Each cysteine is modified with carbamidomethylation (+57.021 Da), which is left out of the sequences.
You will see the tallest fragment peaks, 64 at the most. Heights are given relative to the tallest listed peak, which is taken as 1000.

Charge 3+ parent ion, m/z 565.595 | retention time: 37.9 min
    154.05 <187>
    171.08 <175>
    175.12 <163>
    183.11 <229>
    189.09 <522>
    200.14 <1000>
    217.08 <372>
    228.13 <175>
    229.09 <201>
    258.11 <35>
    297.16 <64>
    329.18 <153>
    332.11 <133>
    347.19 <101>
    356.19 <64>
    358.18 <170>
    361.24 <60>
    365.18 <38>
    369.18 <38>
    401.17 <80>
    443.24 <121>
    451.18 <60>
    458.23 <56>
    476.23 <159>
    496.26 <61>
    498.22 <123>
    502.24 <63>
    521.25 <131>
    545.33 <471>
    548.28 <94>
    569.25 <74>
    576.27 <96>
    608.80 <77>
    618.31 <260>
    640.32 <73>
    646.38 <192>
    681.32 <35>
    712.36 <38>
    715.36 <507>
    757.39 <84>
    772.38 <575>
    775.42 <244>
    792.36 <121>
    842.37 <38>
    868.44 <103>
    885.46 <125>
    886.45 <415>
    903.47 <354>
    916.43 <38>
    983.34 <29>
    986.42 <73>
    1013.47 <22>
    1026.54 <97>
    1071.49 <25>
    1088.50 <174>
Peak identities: y3 = 347.19 | y4 = 476.23 | y6 = 618.31 | y7 = 715.36 | y7++ = 358.18 | y8 = 772.38 | y11 = 1088.50 | y12++ = 608.80 | b2 = 217.08 | b3 = 332.11 | b7 = 792.36 | y2-H2O = 200.14 | y3-H2O = 329.18 | y4-H2O = 458.23 | y10-H2O = 1013.47 | a2 = 189.09 | internal GPAA = 297.16 | internal PAAE = 369.18 | internal AAEE = 401.17 | internal PAAEE = 498.22
Proposed sequence: SEDFKGQMGPAAEEAK
Confidence: 0.99
Modified residues: none | Theoretical neutral mass: 1693.7618 Da | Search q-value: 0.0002 | Precursor neutral mass: 1693.763 Da | Peptide ends: one end was not made by the enzyme

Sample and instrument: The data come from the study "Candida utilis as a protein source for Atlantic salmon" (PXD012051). Source species: Salmo salar. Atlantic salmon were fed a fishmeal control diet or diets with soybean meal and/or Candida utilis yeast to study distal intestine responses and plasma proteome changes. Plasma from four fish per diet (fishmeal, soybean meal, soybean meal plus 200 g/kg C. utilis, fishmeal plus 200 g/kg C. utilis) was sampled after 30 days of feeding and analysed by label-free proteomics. Sample details: material: blood plasma. The proteins were cleaved with trypsin. Data acquired on Q Exactive.